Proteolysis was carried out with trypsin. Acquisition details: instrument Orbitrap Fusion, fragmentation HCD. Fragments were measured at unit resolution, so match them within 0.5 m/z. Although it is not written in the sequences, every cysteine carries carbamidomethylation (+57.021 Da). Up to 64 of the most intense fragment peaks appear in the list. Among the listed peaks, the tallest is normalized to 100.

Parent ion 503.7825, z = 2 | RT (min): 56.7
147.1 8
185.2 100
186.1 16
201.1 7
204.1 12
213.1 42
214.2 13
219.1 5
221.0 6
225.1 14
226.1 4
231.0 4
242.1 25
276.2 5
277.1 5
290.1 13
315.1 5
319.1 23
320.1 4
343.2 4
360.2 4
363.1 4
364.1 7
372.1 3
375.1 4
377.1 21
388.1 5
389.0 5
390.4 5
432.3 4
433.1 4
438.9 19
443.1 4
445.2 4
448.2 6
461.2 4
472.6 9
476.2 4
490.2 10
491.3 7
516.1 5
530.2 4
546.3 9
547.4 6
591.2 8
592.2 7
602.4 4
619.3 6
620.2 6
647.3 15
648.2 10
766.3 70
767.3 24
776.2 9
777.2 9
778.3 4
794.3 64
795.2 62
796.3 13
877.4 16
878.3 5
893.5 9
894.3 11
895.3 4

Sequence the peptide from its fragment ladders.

Precursor m/z 503.7825 at 2+ works out to 1005.550 Da neutral mass.

The y series goes from the C-terminus, and its starting value is water plus a proton (19.018):
y1 147.1: +128.1 = K/Q
y2 204.1: +57.0 = G
y3 319.1: +115.0 = D
y4 432.3: +113.2 = L/I
y5 546.3: +114.0 = N
y6 647.3: +101.0 = T
y7 794.3: +147.0 = F
y8 893.5: +99.2 = V
Gap between the last y ion and the whole peptide (MH+): 113.1 = L/I

b ladder (N-terminus first), start = proton (1.007):
b2 213.1: +212.1 = perhaps D + P, or L/I + V (order unknown)
b3 360.2: +147.1 = F
b4 461.2: +101.0 = T

The peptide assignment is IVFTNLDGK, for which the calculated mass is 1005.549 Da. The ladders do not distinguish L from I or K from Q.

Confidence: 0.99
Fragment matches:
| m/z | ion |
|---|---|
| 185.2 | a2 |
| 794.3 | y7 |
| 213.1 | b2 |
| 319.1 | y3 |
| 647.3 | y6 |
| 204.1 | y2 |
| 893.5 | y8 |
| 546.3 | y5 |
| 776.2 | y7-H2O |
| 147.1 | y1 |
| 432.3 | y4 |
| 461.2 | b4 |
| 360.2 | b3 |